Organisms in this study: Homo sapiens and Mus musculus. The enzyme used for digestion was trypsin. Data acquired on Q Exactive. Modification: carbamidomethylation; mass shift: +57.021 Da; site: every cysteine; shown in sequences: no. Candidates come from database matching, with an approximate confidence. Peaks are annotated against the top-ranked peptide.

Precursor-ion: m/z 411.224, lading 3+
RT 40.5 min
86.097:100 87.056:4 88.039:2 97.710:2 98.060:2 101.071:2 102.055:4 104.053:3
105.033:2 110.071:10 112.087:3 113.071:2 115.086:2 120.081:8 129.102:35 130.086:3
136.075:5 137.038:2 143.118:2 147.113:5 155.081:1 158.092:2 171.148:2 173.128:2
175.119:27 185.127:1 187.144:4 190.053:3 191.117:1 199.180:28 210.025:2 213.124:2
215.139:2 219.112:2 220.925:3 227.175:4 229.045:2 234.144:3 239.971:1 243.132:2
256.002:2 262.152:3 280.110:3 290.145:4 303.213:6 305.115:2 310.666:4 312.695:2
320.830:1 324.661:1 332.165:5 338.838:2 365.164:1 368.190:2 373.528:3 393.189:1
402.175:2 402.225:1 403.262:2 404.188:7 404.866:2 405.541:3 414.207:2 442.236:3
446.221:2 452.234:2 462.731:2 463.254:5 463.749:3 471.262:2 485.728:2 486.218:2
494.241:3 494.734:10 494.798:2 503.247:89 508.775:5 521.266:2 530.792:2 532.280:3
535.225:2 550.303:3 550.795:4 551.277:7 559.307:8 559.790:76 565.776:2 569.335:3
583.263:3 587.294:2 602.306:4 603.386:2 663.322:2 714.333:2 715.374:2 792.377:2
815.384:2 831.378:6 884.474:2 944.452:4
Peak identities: {"175.119": "y(1) +R", "290.145": "y(2) +D", "404.188": "y(3) +N", "532.280": "y(4) +K", "663.322": "y(5) +M", "332.165": "y(5) 2+", "503.247": "y(8) 2+ +GRE", "559.790": "y(9) 2+ +I", "373.528": "y(9) 3+", "227.175": "b(2) +LI", "569.335": "b(5) +GRE", "158.092": "y(1)-NH3", "494.241": "y(8)-H2O 2+", "494.734": "y(8)-NH3 2+", "551.277": "y(9)-NH3 2+", "463.254": "b(8)-NH3 2+", "199.180": "a(2)", "86.097": "imm(L/I)", "87.056": "imm(N)", "88.039": "imm(D)", "102.055": "imm(E)", "104.053": "imm(M)", "112.087": "imm(R-NH3)"}
Peptide: LIGREMKNDR
Certainty: almost certain
Calculated monoisotopic mass: 1230.6503 Da
Intensity explained: 63%
Bonds covered: 7 of 9